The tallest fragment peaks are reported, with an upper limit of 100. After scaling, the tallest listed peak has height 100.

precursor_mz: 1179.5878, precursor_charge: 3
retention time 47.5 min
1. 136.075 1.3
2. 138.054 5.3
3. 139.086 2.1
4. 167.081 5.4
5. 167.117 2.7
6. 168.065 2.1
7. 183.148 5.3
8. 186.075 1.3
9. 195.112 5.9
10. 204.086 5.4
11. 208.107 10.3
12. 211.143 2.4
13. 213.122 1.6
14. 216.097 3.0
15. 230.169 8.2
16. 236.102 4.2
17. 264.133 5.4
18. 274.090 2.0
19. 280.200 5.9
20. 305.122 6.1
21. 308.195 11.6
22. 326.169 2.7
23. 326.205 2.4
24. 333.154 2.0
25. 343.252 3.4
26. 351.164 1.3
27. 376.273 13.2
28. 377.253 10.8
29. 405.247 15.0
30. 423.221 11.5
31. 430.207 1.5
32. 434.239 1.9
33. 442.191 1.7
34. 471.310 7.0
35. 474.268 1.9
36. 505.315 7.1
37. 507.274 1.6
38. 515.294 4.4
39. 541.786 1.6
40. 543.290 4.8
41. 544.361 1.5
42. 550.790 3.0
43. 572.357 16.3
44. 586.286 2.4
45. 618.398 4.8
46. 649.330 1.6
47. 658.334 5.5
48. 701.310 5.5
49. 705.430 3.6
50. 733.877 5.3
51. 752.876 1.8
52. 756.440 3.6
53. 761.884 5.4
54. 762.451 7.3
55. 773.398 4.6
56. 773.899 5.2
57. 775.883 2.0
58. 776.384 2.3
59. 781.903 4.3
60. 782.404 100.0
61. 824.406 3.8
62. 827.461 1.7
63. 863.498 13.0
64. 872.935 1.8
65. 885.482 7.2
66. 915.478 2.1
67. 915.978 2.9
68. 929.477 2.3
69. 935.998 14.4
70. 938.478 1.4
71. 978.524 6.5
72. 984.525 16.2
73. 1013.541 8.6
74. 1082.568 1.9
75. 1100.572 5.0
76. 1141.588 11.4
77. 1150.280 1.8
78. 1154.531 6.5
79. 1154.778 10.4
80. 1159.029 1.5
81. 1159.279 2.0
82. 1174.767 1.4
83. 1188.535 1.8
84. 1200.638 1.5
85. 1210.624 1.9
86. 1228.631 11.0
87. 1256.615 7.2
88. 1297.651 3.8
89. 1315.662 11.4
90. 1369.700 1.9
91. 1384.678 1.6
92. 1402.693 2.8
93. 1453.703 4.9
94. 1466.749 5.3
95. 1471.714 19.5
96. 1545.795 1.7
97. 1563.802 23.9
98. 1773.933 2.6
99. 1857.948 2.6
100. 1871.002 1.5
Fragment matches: 376.27 = y1 | 505.32 = y2 | 618.40 = y3 | 705.43 = y4 | 762.45 = y5 | 863.50 = y6 | 978.52 = y7 | 1141.59 = y8 | 1256.62 = y9 | 1369.70 = y10 | 1466.75 = y11 | 733.88 = y11++ | 1563.80 = y12 | 782.40 = y12++ | 1773.93 = y14 | 1871.00 = y15 | 936.00 = y15++ | 984.53 = y16++ | 343.25 = b1 | 471.31 = b2 | 572.36 = b3 | 756.44 = b5 | 885.48 = b6 | 1013.54 = b7 | 1100.57 = b8 | 1228.63 = b9 | 1315.66 = b10 | 1402.69 = b11 | 1545.80 = y12-H2O | 773.40 = y12-H2O++ | 1082.57 = b8-H2O | 1210.62 = b9-H2O | 1297.65 = b10-H2O | 1384.68 = b11-H2O | 1471.71 = b12-H3PO4 | 544.36 = a3 | 1200.64 = a9 | 167.12 = PP-CO internal | 183.15 = PL-CO internal | 195.11 = PP internal | 211.14 = PL internal | 216.10 = QS internal | 308.20 = PPL internal | 326.17 = PID internal | 405.25 = PPPL internal | 423.22 = PPID internal | 442.19 = PSEQ internal | 586.29 = PPIDY internal | 701.31 = PPIDYD internal | 136.08 = Imm-Y | 230.17 = cleaved tag | 773.90 = y12-H2O++ isotope
Top candidate: [TMT6plex]-LQTPSEQSQSSS[Phospho]PPPLPPIDYDTGSLEK[TMT6plex]
Confidence: 98%
Also possible: none in contention
Molecular formula: C146[13C]8H245N34[15N]2O56P
Monoisotopic mass: 3535.7377 Da
Cleavages seen: 25 of 27
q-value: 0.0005
Protein match: Tyrosine-protein phosphatase non-receptor type 13 isoform X1 (ptpn13, A0AB32T9N8)
Location: 2109-2136
Protein's organism: Danio rerio

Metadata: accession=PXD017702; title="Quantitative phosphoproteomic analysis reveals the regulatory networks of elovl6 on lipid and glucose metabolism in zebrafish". Derived from Danio rerio. Cleavage enzyme: trypsin. These are HCD spectra acquired on Q Exactive Plus.